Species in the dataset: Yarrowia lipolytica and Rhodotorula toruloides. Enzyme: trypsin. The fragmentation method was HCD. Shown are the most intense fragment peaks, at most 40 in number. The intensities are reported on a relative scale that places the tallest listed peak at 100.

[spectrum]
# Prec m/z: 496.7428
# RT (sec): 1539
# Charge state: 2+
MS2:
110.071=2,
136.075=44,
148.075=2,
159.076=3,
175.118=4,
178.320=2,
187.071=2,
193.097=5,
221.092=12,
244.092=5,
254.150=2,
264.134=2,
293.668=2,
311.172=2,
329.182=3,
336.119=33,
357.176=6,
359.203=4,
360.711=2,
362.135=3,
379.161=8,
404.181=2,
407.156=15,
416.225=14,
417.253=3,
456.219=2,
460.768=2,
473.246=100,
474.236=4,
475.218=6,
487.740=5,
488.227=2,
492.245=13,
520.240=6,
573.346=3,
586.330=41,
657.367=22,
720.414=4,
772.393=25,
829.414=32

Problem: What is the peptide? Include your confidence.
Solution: YGDALGGPSR [99%]

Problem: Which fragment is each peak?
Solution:
ion	m/z
y1+	175.118
y3+	359.203
y4+	416.225
y5+	473.246
y6+	586.330
y6++	293.668
y7+	657.367
y8+	772.393
y9+	829.414
b2+	221.092
b3+	336.119
b4+	407.156
b5+	520.240
y5-NH3+	456.219
a2+	193.097
a4+	379.161
a5+	492.245
prec-H2O++	487.740
prec-NH3++	488.227
int DA-CO	159.076
int DA	187.071
int GDA	244.092
int GDAL	357.176
imm(Y)	136.075

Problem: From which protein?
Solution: RHTO0S06e07624g1_1 (RHTO0S_06e07624g, A0A061B2L2, Rhodotorula toruloides), residues 883 to 892 (other genes whose proteins hold it: 1).